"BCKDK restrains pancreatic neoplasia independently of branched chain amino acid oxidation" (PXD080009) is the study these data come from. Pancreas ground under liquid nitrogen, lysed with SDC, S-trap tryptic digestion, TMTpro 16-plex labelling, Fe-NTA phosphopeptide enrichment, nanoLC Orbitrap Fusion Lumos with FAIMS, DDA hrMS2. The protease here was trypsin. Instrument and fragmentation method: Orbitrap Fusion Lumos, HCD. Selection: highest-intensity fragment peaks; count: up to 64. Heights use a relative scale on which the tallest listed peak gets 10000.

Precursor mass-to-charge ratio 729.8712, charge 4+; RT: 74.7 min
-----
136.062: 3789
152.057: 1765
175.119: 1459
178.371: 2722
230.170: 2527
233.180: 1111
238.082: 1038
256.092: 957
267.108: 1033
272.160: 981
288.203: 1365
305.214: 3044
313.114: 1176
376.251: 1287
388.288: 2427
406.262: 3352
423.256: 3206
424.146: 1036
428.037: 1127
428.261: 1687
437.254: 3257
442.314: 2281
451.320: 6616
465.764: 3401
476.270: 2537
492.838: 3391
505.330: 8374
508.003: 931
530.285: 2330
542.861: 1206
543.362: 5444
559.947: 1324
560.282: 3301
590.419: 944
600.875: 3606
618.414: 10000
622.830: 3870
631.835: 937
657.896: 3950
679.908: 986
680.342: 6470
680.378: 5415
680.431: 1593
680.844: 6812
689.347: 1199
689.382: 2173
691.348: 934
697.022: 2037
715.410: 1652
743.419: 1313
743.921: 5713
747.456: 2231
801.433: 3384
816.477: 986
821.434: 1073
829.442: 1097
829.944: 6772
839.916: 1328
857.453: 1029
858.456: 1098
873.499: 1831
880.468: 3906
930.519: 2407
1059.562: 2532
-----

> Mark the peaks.
451.32 y1 +K[TMTpro] | 442.31 y2++ +K[TMTpro] | 492.84 y3++ +T | 543.36 y4++ +T | 600.88 y5++ +D | 657.90 y6++ +N | 715.41 y7++ +D | 743.92 y8++ +G | 801.43 y9++ +D | 829.94 y10++ +G | 880.47 y11++ +T | 406.26 b1 +[TMTpro]-T | 505.33 b2 +V | 618.41 b3 +L | 747.46 b4 +E | 821.43 y10-NH3++ | 816.48 b5-H3PO4 | 873.50 b6-H3PO4 | 930.52 b7-H3PO4 | 1059.56 b8-H3PO4 | 590.42 a3 | 305.21 whole tag

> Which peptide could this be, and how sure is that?
[TMTpro]-TVLES[Phospho]GGETGDGDNDTTK[TMTpro]K[TMTpro] (almost certain, 99%)

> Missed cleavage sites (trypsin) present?
No cut occurred after K18, so the count is 1.

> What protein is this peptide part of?
H/ACA ribonucleoprotein complex subunit DKC1 (Dkc1, Q9ESX5), residues 477 to 495.

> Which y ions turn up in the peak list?
y1, y2, y3, y4, y5, y6, y7, y8, y9, y10 and y11.

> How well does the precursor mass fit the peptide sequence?
The calculated m/z comes out at 729.8718, for an error of -0.9 ppm.